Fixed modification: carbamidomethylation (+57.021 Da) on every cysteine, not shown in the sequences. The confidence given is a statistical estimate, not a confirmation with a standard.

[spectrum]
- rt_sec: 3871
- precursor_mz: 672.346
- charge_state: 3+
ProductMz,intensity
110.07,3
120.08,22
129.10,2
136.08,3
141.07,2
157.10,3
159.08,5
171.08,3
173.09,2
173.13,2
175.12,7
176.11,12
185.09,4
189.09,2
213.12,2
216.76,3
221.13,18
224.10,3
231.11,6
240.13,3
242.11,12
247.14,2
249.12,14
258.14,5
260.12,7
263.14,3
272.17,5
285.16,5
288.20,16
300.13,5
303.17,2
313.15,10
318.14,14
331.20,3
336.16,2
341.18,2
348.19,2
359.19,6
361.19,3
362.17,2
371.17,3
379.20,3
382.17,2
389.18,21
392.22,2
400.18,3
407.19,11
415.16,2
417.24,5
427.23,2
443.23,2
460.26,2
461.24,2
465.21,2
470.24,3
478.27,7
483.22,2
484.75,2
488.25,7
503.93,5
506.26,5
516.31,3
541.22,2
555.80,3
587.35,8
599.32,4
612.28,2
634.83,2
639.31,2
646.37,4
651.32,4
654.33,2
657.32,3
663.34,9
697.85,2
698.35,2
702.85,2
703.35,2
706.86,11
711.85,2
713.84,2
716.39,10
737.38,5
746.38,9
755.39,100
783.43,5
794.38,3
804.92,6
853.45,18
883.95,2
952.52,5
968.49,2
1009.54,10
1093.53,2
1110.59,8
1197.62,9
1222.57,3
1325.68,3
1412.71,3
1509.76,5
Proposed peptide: FTSAVPSGASTGVHEAVELR
Est. probability: 0.99
Theoretical neutral mass: 2014.0120 Da
Explained intensity: 79%
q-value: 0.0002
Residues the ladder does not order: F1-T2
Interpreted peaks:
110.07  H immonium
120.08  F immonium
129.10  GV-CO internal
141.07  SA-H2O internal
157.10  GV internal
159.08  SA internal
171.08  TS-H2O internal
175.12  y1
185.09  PS internal
189.09  TS internal
221.13  a2
224.10  PSG-H2O internal
231.11  b2-H2O
240.13  SAV-H2O internal
242.11  PSG internal
249.12  b2
258.14  SAV internal
260.12  TSA internal
288.20  y2
313.15  PSGA internal
318.14  b3-H2O
336.16  b3
341.18  VPSG internal
359.19  TSAV internal
379.20  a4
389.18  b4-H2O
400.18  PSGAS internal
407.19  b4
417.24  y3
427.23  y7 2+
478.27  a5
488.25  b5-H2O
506.26  b5
516.31  y4
555.80  y10 2+
587.35  y5
599.32  y11 2+
634.83  y12 2+
654.33  y13-H2O 2+
663.34  y13 2+
697.85  y14-H2O 2+
698.35  y14-H2O 2+ isotope
706.86  y14 2+
716.39  y6
746.38  y15-H2O 2+
755.39  y15 2+
804.92  y16 2+
853.45  y7
883.95  y18 2+
952.52  y8
1009.54  y9
1110.59  y10
1197.62  y11
1325.68  y13
1412.71  y14
1509.76  y15

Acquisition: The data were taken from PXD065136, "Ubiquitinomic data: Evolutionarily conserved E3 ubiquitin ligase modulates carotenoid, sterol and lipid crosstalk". organism=Phaffia rhodozyma. Recorded for this sample: strain: CBS 6938; material: cells; time: 12 h culture; extract: K-ε-GG ubiquitin remnant peptide enrichment. Proteins were cut into peptides with trypsin. Instrument: Q Exactive HF-X (fragmentation by HCD).